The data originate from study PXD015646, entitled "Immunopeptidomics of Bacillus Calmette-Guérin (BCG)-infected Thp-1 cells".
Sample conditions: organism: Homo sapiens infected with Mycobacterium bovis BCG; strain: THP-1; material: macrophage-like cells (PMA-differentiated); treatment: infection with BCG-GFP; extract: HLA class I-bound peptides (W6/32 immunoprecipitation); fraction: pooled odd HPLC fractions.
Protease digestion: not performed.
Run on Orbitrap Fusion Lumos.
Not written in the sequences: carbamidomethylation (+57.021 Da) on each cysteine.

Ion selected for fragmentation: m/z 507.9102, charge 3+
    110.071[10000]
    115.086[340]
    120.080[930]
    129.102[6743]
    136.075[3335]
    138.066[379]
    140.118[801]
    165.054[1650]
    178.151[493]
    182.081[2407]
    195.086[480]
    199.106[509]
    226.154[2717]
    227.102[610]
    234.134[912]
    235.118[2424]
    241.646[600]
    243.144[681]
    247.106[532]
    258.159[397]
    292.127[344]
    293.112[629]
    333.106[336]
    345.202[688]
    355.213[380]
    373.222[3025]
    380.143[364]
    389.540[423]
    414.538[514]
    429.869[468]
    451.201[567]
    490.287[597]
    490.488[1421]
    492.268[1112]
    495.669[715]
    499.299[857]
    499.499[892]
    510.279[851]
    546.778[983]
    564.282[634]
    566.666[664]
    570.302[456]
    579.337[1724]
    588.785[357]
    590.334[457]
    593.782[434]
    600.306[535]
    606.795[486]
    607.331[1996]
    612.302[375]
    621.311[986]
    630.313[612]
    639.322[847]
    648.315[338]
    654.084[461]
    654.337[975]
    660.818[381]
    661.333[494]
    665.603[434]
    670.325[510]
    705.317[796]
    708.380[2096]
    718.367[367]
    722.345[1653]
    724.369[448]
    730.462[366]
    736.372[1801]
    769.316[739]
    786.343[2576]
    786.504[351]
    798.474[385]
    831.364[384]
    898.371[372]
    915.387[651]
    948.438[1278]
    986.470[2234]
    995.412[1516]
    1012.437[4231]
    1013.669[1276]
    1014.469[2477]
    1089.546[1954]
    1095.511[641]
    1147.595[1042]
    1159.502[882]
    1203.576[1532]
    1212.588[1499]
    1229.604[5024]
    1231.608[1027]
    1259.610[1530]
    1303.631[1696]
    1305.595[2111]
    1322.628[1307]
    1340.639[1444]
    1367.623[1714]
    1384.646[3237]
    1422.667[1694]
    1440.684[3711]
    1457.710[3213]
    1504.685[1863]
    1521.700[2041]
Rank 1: HPKFPEGGKM(ox)SQY
Estimated confidence: high
Runners-up: n/a
Elemental formula: C68H100N18O20S; Calculated mass: 1520.7082 Da; Error: +0.4 ppm; Matched intensity: 47%; Bonds covered: 8 of 12; Protein match: NADH-cytochrome b5 reductase 1 (CYB5R1, Q9UHQ9); Protein positions: 122-134; Residues whose order the peaks leave open: G7-S11
Labelled peaks:
182.08 → y1
786.34 → y7
915.39 → y8
1012.44 → y9
1159.50 → y10
429.87 → y11+++
1384.65 → y12
235.12 → b2
510.28 → b4
607.33 → b5
736.37 → b6
1212.59 → b11
606.80 → b11++
1340.64 → b12
292.13 → y2-H2O
293.11 → y2-NH3
380.14 → y3-NH3
722.35 → y7-CH4SO
769.32 → y7-NH3
898.37 → y8-NH3
948.44 → y9-CH4SO
995.41 → y9-NH3
1095.51 → y10-CH4SO
1367.62 → y12-NH3
345.20 → b3-H2O
492.27 → b4-H2O
718.37 → b6-H2O
1322.63 → b12-H2O
579.34 → a5
708.38 → a6
1521.70 → prec
243.14 → internal-GGK
373.22 → internal-PKF
110.07 → imm H
120.08 → imm F
136.08 → imm Y